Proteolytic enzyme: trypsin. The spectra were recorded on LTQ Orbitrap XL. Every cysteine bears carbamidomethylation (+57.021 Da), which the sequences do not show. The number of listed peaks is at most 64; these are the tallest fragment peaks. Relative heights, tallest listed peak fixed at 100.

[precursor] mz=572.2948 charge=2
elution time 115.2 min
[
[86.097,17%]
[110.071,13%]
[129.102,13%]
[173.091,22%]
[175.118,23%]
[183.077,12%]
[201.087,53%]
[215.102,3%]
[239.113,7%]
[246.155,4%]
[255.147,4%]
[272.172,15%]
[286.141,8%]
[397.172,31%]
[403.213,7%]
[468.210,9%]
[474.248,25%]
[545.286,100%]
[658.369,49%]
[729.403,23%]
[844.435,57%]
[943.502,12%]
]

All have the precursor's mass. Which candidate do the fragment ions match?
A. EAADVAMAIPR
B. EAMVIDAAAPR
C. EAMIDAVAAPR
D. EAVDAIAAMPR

(D)
Totals of matched b and y ions: 5 for A, 4 for B, 4 for C and 10 for D.

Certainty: 99%
Fragment assignments: 86.097 is Imm-L/I; 173.091 is a2; 175.118 is y1; 183.077 is b2-H2O; 201.087 is b2; 215.102 is internal-VD; 255.147 is y2-NH3; 272.172 is y2; 286.141 is internal-AVD; 397.172 is b4-H2O; 403.213 is y3; 468.210 is b5-H2O; 474.248 is y4; 545.286 is y5; 658.369 is y6; 729.403 is y7; 844.435 is y8; 943.502 is y9